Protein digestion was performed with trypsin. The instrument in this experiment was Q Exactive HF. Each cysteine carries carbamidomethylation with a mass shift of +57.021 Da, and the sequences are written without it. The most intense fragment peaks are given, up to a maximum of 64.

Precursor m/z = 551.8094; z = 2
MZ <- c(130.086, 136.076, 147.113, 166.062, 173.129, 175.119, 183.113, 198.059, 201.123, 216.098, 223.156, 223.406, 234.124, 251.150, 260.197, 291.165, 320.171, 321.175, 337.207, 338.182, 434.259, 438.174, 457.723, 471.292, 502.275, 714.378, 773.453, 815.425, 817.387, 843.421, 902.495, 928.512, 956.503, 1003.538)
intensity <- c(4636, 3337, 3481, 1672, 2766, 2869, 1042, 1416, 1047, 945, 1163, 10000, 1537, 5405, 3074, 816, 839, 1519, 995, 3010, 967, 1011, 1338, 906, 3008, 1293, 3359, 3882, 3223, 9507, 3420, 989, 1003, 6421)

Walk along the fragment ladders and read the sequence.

Precursor at m/z 551.8094 and 2+, hence neutral mass 1101.604 Da.

y ions read from the C-terminal end; the starting point is water plus a proton (19.018):
y1 147.113: +128.095 = K
y2 260.197: +113.084 = L/I
y? 773.453: +513.256 = a gap of unknown composition
y? 902.495: +129.042 = E
y? 1003.538: +101.043 = T
Whole peptide (MH+) minus the last y ion: 99.07 = V

Take a proton (1.007) as the start and read the b series from the N-terminus:
b2 201.123: +200.116 = a gap that may be L/I + S, or T + V (this step gives no order)
b? 714.378: +513.255 = a gap of unknown composition
b? 843.421: +129.043 = E
b? 956.503: +113.082 = L/I
MH+ minus water minus the last b ion: 128.10 = K

Given the precursor mass, the b ion at 714.378 and the y ion at 773.453 break bonds that are 384.21 apart: a gap of unknown composition

Reading, N- to C-terminus: VTE<gap 384.21>ELK (unresolved stretches are given as masses). Mass does not tell L from I, so L stands for either.

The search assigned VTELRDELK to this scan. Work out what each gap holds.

LRD weighs 384.212, for the gap of 384.21.
The peptide's calculated mass is 1101.603 Da.

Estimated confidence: 99%
Ions assigned: y1 at 147.11 | y2 at 260.20 | y6 at 773.45 | y7 at 902.50 | y8 at 1003.54 | y8++ at 502.28 | b2 at 201.12 | b6 at 714.38 | b7 at 843.42 | b8 at 956.50 | y1-NH3 at 130.09 | b2-H2O at 183.11 | a2 at 173.13 | a7 at 815.43 | a8 at 928.51